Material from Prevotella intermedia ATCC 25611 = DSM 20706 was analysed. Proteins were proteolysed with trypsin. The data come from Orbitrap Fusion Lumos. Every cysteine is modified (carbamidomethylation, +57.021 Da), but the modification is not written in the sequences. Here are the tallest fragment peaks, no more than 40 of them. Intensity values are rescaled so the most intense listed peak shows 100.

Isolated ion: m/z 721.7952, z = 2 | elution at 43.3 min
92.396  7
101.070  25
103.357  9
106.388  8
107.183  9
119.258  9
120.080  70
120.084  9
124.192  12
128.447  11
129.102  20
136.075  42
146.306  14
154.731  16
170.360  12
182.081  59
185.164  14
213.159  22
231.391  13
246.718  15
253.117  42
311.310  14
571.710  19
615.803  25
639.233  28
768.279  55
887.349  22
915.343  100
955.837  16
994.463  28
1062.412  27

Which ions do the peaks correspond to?
imm Q (101.070) | imm F (120.080) | imm Y (136.075) | y1 (182.081) | y2 (253.117) | b5 (639.233) | b6 (768.279) | a7 (887.349) | b7 (915.343) | b8 (1062.412)

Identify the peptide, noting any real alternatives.
DEQHEEFFQAY, very high, 99%

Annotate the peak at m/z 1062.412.
mz=1062.412; ion=b8; description=the first 8 residues (DEQHEEFF), charge 1+